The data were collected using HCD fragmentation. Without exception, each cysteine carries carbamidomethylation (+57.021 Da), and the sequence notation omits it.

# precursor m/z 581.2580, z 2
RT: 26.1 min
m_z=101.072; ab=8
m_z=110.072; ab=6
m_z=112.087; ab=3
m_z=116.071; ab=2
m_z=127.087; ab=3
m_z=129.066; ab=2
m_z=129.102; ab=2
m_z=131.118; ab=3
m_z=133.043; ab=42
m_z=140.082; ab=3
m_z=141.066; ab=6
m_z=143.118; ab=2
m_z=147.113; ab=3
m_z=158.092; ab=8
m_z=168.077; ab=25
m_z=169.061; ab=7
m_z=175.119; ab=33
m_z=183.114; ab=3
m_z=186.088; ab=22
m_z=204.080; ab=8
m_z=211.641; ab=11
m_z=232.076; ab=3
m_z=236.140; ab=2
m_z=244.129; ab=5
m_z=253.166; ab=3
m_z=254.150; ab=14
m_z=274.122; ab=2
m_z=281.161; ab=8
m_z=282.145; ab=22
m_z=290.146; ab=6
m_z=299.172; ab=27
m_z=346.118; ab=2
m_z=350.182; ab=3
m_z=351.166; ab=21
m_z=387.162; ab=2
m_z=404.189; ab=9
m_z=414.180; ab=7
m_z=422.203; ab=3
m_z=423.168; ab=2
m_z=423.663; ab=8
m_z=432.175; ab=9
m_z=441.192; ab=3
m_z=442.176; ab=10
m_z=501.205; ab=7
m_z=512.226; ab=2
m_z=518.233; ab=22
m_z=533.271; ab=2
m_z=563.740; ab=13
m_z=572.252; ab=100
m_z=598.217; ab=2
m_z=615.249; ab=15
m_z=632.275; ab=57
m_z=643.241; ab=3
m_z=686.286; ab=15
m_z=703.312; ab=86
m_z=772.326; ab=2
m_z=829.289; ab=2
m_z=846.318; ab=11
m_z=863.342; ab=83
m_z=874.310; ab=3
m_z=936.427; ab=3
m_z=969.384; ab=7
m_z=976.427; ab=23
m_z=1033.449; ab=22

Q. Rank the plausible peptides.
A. QGLCANNNDR
Certainty: near certain

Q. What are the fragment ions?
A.
572.252 → precursor-18^2+
703.312 → y6
863.342 → y7
632.275 → y5
133.043 → immonium C(cam)
175.119 → y1
299.172 → b3
168.077 → b2-18
976.427 → y8
1033.449 → y9
186.088 → b2
282.145 → b3-17
518.233 → y4
615.249 → y5-17
686.286 → y6-17
846.318 → y7-17
442.176 → b4-17
404.189 → y3
432.175 → y7^2+
281.161 → b3-18
423.663 → y7-17^2+
101.072 → a1
158.092 → a2
204.080 → internal CA-28
501.205 → y4-17
969.384 → b9-18
169.061 → b2-17
290.146 → y2
441.192 → b4-18
112.087 → immonium R-17
232.076 → internal CA
346.118 → internal CAN
423.168 → y7-18^2+
387.162 → y3-17
274.122 → internal LC
512.226 → b5-18